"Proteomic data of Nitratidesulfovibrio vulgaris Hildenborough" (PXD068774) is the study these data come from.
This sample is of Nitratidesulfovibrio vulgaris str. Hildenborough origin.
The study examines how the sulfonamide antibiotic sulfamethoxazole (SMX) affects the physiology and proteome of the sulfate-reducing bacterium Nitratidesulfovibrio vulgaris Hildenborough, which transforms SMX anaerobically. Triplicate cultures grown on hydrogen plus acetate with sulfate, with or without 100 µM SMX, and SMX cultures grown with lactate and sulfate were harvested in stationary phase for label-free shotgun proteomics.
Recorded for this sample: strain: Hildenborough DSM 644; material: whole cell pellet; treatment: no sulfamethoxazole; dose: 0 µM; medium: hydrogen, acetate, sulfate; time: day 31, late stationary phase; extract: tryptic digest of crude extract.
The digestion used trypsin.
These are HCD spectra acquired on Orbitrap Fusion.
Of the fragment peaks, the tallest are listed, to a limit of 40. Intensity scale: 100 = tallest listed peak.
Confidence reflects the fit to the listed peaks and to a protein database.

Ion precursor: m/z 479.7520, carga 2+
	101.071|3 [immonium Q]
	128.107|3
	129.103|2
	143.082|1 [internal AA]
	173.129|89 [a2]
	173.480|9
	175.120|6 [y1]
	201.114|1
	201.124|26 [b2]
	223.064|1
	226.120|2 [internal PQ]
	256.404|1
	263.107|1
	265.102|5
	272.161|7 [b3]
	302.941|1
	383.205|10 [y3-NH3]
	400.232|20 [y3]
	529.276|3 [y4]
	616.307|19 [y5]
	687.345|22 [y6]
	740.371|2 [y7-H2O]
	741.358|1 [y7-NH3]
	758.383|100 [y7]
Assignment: TVAASEPQR
Certainty: firm, 99%
Monoisotopic mass: 957.4880 Da
Precursor mass error: +1.6 ppm
Share of listed intensity explained: 93%
Bonds covered: 6 of 8
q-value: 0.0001
Protein: Ion-translocating oxidoreductase complex subunit B (rnfB, Q727Q8)
Species: Nitratidesulfovibrio vulgaris
Neutral mass: 957.489 Da
Stretches of unproven order: T1-V2, P7-Q8